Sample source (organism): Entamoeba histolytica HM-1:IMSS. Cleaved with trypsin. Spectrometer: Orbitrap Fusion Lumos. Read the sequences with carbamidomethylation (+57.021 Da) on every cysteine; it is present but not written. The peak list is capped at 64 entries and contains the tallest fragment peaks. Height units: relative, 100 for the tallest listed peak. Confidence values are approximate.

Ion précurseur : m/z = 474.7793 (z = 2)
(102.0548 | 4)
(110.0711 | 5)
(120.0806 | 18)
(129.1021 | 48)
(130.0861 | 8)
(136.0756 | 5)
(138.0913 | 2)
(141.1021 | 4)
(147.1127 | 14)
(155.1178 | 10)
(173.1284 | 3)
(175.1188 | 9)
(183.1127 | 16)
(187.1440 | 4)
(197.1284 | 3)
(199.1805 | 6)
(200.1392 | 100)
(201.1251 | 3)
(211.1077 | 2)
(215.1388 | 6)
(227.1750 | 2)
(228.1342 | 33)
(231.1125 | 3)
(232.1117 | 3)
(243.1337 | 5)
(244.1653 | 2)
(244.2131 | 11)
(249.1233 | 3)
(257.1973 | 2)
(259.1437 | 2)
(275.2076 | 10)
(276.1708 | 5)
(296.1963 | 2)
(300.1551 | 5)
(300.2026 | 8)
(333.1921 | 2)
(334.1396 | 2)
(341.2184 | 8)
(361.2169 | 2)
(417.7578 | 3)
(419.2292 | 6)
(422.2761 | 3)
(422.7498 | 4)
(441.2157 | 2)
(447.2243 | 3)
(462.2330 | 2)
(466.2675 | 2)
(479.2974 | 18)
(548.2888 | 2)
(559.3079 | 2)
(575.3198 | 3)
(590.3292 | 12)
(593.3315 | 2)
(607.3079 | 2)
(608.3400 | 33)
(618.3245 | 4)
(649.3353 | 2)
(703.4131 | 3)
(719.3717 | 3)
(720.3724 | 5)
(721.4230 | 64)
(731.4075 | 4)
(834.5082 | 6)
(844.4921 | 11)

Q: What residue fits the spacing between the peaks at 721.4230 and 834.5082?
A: It works out to 113.0852, which fits leucine or isoleucine (L/I) (residue mass 113.0841).

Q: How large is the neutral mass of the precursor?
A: Evaluating 2 × (m/z − 1.00728) gives 947.544 Da.

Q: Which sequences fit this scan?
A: {"NLIEGFKK": "confident, 99%"}

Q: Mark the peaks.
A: 102.0548 immonium E; 120.0806 immonium F; 129.1021 y1-H2O; 130.0861 y1-NH3; 147.1127 y1; 199.1805 int. LI-CO; 200.1392 a2; 211.1077 b2-NH3; 215.1388 int. IE-CO; 227.1750 int. LI; 228.1342 b2; 243.1337 int. IE; 257.1973 y2-H2O; 275.2076 y2; 276.1708 int. FK; 300.1551 int. IEG; 333.1921 int. GFK; 334.1396 int. EGF; 341.2184 b3; 361.2169 y6^2+; 417.7578 y7^2+; 422.2761 y3; 447.2243 int. IEGF; 462.2330 int. EGFK; 466.2675 p-NH3^2+; 479.2974 y4; 590.3292 y5-H2O; 608.3400 y5; 703.4131 y6-H2O; 721.4230 y6; 834.5082 y7